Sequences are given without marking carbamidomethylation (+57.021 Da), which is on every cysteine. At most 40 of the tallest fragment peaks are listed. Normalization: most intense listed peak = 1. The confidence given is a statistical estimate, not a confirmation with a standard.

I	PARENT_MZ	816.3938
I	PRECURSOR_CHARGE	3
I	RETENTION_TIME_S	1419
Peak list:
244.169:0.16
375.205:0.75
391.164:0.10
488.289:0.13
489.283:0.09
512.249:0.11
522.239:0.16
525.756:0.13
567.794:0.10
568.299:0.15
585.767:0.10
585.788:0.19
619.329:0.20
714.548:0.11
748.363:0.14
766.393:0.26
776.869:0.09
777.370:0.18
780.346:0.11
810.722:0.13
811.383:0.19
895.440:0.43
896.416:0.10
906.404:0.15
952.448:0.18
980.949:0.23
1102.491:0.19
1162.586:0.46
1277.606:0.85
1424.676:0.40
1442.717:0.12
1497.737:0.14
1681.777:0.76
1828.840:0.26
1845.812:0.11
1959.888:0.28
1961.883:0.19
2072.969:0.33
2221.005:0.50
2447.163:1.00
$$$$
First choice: IINGGAHSDSPIDFQEFMIMPK
Confidence: 0.99
Molecular formula: C109H167N27O33S2
Calculated monoisotopic mass: 2446.1661 Da
Share of listed intensity explained: 77%
Cleavages seen: 11 of 21
Observed mass: 2446.160 Da
Peaks accounted for: 244.169 y2, 375.205 y3, 488.289 y4, 619.329 y5, 766.393 y6, 895.440 y7, 512.249 y8²⁺, 585.788 y9²⁺, 748.363 y12²⁺, 2221.005 y20, 952.448 b10, 1162.586 b12, 1277.606 b13, 1424.676 b14, 776.869 b15²⁺, 1681.777 b16, 1828.840 b17, 1959.888 b18, 2072.969 b19, 1102.491 b20²⁺, 906.404 b17-NH3²⁺, 810.722 precursor-NH3³⁺, 2447.163 precursor

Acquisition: Sample: Akkermansia muciniphila ATCC BAA-835. Recorded for this sample: strain: ATCC BAA-835; treatment: monoculture; medium: BHI base medium; material: cell pellet; time: 24 h. Digest: trypsin. The peptides were measured on timsTOF Pro.